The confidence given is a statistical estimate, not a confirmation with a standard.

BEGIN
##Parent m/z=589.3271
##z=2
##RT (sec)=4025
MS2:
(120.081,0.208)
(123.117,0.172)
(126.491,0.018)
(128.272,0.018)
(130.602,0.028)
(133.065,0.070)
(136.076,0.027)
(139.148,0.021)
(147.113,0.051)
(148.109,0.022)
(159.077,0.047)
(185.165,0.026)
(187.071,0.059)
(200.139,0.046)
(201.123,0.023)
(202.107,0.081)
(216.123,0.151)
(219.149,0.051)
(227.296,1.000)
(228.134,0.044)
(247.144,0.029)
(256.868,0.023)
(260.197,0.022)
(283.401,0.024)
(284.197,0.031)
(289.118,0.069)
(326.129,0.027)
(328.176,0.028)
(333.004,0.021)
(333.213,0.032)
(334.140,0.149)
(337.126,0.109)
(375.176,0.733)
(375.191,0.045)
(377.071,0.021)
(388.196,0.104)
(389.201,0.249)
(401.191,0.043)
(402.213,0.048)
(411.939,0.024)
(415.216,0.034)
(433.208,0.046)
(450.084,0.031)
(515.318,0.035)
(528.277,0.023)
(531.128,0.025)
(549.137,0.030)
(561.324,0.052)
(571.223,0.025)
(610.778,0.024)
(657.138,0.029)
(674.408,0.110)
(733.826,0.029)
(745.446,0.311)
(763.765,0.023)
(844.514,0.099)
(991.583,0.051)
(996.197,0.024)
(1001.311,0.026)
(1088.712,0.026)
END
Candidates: {"DAFVAIVQ[Deamidated]SVK": 0.98}
Chemical formula: C54H88N12O17; Theoretical neutral mass: 1176.6390 Da; Intensity explained: 25%; Cleavages seen: 7 of 10; Order taken from the database: D1-A2, V7-Q8, S9-V10
Ions assigned:
m/z 147.113: y1
m/z 333.213: y3
m/z 561.324: y5
m/z 674.408: y6
m/z 745.446: y7
m/z 844.514: y8
m/z 991.583: y9
m/z 187.071: b2
m/z 334.140: b3
m/z 433.208: b4
m/z 159.077: a2
m/z 284.197: int(VAI)
m/z 415.216: int(VQ[Deamidated]SV)
m/z 120.081: F immonium

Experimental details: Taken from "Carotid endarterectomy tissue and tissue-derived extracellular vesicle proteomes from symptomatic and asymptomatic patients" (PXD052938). The sample was prepared from Homo sapiens. Digestion was done with trypsin. Peptides were fragmented with HCD and the spectra were recorded on Orbitrap Exploris 480.